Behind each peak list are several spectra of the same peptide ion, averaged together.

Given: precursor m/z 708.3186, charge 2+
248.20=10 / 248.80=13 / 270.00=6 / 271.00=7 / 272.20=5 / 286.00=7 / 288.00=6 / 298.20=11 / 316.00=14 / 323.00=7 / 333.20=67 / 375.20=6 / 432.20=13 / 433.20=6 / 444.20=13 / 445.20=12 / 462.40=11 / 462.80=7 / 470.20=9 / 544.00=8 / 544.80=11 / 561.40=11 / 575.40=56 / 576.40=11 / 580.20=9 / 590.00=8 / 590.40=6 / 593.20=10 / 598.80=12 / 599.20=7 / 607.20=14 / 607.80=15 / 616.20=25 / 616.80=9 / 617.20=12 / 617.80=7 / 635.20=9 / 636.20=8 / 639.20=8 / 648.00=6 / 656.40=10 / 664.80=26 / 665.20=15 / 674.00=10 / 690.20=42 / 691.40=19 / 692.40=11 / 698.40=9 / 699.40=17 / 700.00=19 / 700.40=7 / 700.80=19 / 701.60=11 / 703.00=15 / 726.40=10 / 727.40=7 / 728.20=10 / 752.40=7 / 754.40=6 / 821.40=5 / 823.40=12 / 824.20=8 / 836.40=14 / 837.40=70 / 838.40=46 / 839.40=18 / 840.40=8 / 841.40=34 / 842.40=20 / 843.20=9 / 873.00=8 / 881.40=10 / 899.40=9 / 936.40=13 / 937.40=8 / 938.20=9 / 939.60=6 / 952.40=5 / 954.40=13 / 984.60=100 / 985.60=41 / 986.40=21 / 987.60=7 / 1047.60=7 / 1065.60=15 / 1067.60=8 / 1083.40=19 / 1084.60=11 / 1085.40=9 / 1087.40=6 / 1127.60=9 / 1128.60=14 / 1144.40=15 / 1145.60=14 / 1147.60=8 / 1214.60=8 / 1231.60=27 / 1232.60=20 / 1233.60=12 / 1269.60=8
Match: SPSC(+57.02)FFDLEWK (very strong, 99%)
PTMs: carbamidomethylation on C4; Chemical formula: C66H90N14O19S; Theoretical neutral mass: 1414.6227 Da; Matched intensity: 49%; Order not fixed by the main ion series: none
Labelled peaks: 333.20 -> y2, 432.20 -> b4, 444.20 -> y3-H2O, 462.40 -> y3, 575.40 -> y4, 576.40 -> y4 iso1, 664.80 -> y10++, 690.20 -> y5, 699.40 -> parent-H2O++, 726.40 -> b6, 823.40 -> b7-H2O, 837.40 -> y6, 838.40 -> y6 iso1, 841.40 -> b7, 842.40 -> b7 iso1, 936.40 -> b8-H2O, 937.40 -> b8-H2O iso1, 954.40 -> b8, 984.60 -> y7, 985.60 -> y7 iso1, 1083.40 -> b9, 1084.60 -> b9 iso1, 1144.40 -> y8, 1231.60 -> y9, 1232.60 -> y9 iso1, 1269.60 -> b10

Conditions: The sample was taken from Danio rerio. Fragmentation | CID. The fragment scans are low resolution (about ±0.5 m/z).